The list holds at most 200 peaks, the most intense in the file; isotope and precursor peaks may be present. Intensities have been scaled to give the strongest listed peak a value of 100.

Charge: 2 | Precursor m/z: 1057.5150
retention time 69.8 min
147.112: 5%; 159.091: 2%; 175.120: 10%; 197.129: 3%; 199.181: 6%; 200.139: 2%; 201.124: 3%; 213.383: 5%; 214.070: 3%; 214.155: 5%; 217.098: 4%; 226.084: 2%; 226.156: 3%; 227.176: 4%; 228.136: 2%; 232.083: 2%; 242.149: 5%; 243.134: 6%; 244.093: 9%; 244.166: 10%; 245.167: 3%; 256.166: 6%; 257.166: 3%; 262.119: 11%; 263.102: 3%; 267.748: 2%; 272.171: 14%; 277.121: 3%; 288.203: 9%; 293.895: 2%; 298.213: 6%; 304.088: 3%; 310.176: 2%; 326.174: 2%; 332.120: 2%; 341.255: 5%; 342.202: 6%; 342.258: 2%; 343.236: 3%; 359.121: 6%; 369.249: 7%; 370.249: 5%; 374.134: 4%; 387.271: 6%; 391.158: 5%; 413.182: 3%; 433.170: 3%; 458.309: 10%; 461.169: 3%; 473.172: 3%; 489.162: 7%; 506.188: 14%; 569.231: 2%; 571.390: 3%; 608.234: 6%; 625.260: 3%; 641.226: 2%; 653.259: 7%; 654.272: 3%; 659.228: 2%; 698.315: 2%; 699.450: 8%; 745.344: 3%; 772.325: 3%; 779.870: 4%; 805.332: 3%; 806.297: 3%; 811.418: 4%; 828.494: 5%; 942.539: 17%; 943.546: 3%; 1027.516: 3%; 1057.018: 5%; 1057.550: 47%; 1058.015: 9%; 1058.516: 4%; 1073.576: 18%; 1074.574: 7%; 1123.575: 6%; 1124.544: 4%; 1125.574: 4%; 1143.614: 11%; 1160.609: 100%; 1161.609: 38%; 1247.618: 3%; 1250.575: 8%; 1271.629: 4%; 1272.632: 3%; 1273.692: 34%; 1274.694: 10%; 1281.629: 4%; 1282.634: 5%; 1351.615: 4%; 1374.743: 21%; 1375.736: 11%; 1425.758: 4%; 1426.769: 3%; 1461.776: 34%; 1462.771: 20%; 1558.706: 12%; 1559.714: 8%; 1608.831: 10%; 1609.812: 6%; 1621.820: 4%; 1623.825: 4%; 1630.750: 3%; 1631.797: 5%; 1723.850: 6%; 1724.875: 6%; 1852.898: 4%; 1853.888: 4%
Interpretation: FNEDFSTISMNEQIAVLR
Conf.: 0.99
Modifications: none
Monoisotopic mass: 2113.0150 Da
Error: +0.2 ppm
Bond coverage: 16 of 17
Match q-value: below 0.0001
Precursor neutral mass: 2113.015 Da
Residues the ladder does not order: F1-N2
Fragment annotation: 175.120 -> y1, 201.124 -> int. IS, 214.155 -> int. QI-CO, 226.084 -> int. NE-H2O, 242.149 -> int. QI, 244.093 -> int. NE, 262.119 -> b2, 263.102 -> int. DF, 288.203 -> y2, 359.121 -> int. NED, 374.134 -> b3-NH3, 387.271 -> y3, 391.158 -> b3, 458.309 -> y4, 489.162 -> b4-NH3, 506.188 -> b4, 571.390 -> y5, 625.260 -> a5, 653.259 -> b5, 699.450 -> y6, 828.494 -> y7, 942.539 -> y8, 943.546 -> y8 M+1, 1073.576 -> y9, 1074.574 -> y9 M+1, 1160.609 -> y10, 1161.609 -> y10 M+1, 1273.692 -> y11, 1274.694 -> y11 M+1, 1374.743 -> y12, 1375.736 -> y12 M+1, 1461.776 -> y13, 1462.771 -> y13 M+1, 1608.831 -> y14, 1723.850 -> y15, 1852.898 -> y16, 1853.888 -> y16 M+1

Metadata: In terms of species, the sample is from Maribacter sp. MAR_2009_72. Sample conditions: strain: MAR_2009_72 (DSM 29384); material: cells; medium: HaHa_100V with 0.3 g/L casamino acids; treatment: galactose; dose: 2 g/L; time: harvest at OD600 0.25. The protease here was trypsin. The instrument in this experiment was Q Exactive HF; ions were fragmented by HCD.